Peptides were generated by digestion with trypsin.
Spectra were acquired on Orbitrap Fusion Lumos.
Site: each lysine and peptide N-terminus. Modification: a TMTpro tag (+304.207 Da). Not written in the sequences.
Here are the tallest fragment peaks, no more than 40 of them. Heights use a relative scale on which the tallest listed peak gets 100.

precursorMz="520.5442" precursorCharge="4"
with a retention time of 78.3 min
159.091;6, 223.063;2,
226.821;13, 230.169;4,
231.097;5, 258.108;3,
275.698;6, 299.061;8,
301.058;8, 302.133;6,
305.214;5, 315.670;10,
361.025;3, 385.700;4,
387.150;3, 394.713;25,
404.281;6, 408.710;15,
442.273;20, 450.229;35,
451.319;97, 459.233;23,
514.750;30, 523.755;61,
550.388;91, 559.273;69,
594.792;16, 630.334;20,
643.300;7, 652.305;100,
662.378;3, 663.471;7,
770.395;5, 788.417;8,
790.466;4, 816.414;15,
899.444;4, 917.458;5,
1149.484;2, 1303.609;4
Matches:
  HMGWTEAADLIVK | 0.99
Elemental formula: C82[13C]14H153N19[15N]4O25S
Mass error: -0.1 ppm
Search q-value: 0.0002
Measured neutral mass: 2078.148 Da
Order not shown by the fragments: M2-G3
Fragment annotation: 159.091 -> Imm-W; 231.097 -> TE internal; 258.108 -> AAD internal; 275.698 -> y2(2+); 302.133 -> TEA internal; 305.214 -> whole tag; 315.670 -> b3(2+); 387.150 -> EAAD internal; 408.710 -> b4(2+); 442.273 -> b1; 450.229 -> b5-H2O(2+); 451.319 -> y1; 459.233 -> b5(2+); 514.750 -> b6-H2O(2+); 523.755 -> b6(2+); 550.388 -> y2; 559.273 -> b7(2+); 594.792 -> b8(2+); 630.334 -> b3; 643.300 -> b9-H2O(2+); 652.305 -> b9(2+); 663.471 -> y3; 788.417 -> a4; 816.414 -> b4; 899.444 -> b5-H2O; 917.458 -> b5; 1303.609 -> b9